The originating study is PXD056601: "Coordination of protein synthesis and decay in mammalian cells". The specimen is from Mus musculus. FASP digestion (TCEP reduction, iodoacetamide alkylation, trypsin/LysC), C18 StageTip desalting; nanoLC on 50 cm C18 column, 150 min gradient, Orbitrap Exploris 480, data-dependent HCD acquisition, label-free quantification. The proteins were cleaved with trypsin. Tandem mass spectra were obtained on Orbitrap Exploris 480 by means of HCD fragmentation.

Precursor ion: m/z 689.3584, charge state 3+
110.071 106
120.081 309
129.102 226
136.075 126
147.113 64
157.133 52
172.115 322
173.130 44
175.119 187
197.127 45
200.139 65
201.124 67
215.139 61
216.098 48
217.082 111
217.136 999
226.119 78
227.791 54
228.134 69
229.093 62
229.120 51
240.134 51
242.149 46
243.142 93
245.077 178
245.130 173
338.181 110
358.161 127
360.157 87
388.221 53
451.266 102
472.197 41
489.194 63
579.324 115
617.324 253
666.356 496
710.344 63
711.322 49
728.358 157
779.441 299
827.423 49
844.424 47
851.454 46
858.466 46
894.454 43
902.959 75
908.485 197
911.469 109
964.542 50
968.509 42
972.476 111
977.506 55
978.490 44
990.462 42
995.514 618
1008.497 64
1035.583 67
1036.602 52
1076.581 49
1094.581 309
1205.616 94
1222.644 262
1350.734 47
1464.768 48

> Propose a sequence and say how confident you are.
* MIDELNKQVSELSQLYR	0.99

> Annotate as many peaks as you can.
136.075 imm(Y), 175.119 y1, 200.139 int LN-CO, 201.124 int LS, 216.098 int SQ, 217.082 int SE, 217.136 a2, 228.134 int LN, 229.120 int ID, 242.149 int QL, 245.077 int DE, 245.130 b2, 338.181 y2, 358.161 int IDE, 360.157 b3, 451.266 y3, 489.194 b4, 579.324 y4, 666.356 y5, 779.441 y6, 844.424 b7, 902.959 y15-NH3^2, 908.485 y7, 911.469 y15^2, 972.476 b8, 977.506 y8-H2O, 978.490 y8-NH3, 995.514 y8, 1076.581 y9-H2O, 1094.581 y9, 1205.616 y10-NH3, 1222.644 y10, 1350.734 y11, 1464.768 y12